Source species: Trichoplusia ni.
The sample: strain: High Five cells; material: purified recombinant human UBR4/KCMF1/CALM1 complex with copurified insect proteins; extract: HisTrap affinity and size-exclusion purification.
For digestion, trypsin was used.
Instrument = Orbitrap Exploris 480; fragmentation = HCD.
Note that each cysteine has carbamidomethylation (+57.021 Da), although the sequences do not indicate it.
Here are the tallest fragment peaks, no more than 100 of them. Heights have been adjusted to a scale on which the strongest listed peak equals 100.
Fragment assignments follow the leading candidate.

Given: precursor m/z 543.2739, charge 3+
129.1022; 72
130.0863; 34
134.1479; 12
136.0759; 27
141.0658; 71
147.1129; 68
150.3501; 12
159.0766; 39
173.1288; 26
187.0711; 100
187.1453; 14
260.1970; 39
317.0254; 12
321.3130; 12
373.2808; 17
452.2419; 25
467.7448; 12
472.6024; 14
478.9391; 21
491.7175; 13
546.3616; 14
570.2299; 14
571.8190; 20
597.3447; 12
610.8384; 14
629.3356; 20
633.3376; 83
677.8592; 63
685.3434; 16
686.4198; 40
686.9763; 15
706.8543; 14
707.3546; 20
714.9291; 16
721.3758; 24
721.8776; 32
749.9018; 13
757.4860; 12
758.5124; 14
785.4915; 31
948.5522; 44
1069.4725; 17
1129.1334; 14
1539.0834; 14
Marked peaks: 129.10 (y1-H2O), 130.09 (y1-NH3), 136.08 (imm Y), 147.11 (y1), 159.08 (a2), 187.07 (b2), 187.15 (y3^2), 260.20 (y2), 373.28 (y3), 452.24 (y12^3), 570.23 (PDGHY internal), 571.82 (y10^2), 629.34 (y11^2), 677.86 (y12^2), 686.42 (y6), 721.38 (y13^2), 721.88 (y13^2+i), 785.49 (y7), 948.55 (y8)
Candidates, best first:
#1 ADSPDGHYVNAQIIK (firm, 99%)
Modified residues: none
Calculated monoisotopic mass: 1626.8002 Da
Error: -0.2 ppm
Matched intensity: 60%
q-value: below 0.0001
Neutral mass: 1626.800 Da